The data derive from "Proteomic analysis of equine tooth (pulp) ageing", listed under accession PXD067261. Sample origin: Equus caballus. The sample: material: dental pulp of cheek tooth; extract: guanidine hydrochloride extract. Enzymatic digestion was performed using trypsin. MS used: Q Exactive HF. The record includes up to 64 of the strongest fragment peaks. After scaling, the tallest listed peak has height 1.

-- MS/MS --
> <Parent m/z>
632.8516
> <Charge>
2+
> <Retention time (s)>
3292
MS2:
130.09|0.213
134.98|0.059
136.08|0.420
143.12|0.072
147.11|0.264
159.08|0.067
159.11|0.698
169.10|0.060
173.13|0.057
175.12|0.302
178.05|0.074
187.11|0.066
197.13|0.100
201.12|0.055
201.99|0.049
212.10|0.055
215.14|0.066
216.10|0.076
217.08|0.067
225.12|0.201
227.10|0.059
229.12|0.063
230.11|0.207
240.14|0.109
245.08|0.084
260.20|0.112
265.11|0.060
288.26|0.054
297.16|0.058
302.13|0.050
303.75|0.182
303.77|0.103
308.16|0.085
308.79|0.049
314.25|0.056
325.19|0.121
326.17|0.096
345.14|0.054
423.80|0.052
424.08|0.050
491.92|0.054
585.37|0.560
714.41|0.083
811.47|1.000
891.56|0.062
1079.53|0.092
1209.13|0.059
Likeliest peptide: (pyro)-QLTQPEPTLVR 99%
Modifications: cyclisation to pyroglutamate on the N-terminus
Molecular formula: C56H93N15O18
Theoretical neutral mass: 1263.6823 Da
Protein match: Drebrin-like protein (DBNL, A0A5F5PJ10)
Location: 429-439
Measured neutral mass: 1263.689 Da
Assigned peaks:
- y1, 175.12
- a2, 197.13
- b2, 225.12
- b3-H2O, 308.16
- b3, 326.17
- y5, 585.37
- y6, 714.41
- y7, 811.47